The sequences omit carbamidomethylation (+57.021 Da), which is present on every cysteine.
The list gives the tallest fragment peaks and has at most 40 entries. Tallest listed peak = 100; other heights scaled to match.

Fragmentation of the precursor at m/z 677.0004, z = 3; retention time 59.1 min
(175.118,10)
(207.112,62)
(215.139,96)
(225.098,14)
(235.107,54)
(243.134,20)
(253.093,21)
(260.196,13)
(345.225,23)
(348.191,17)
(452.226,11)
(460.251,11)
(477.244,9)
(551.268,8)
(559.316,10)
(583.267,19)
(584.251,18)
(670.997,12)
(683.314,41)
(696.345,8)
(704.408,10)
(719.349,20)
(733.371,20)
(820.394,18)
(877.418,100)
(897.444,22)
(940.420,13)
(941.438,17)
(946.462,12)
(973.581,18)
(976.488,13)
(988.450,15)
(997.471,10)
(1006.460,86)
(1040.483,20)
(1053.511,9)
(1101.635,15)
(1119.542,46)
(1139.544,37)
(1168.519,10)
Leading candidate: HSNLMLEDLDKSQEEIK
Confidence in the match: confident
Competing matches: nothing close
Formula: C85H141N23O32S
Theoretical neutral mass: 2027.9834 Da
Precursor error: -2.0 ppm
Bond coverage: 10 of 16
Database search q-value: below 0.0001
Protein's organism: Homo sapiens
Observed mass: 2027.979 Da
Order taken from the database: N3-L4, E7-D8, S12-E15, I16-K17
Peaks accounted for:
m/z 225.098: b2
m/z 260.196: y2
m/z 452.226: b4
m/z 583.267: b5
m/z 670.997: p-H2O+++
m/z 683.314: b12-H2O++
m/z 696.345: b6
m/z 733.371: y6
m/z 940.420: b8
m/z 946.462: y16++
m/z 976.488: y8
m/z 1053.511: b9
m/z 1168.519: b10

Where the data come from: Organism: Homo sapiens. Enzymatic digestion was performed using trypsin. Source instrument: Orbitrap Fusion Lumos.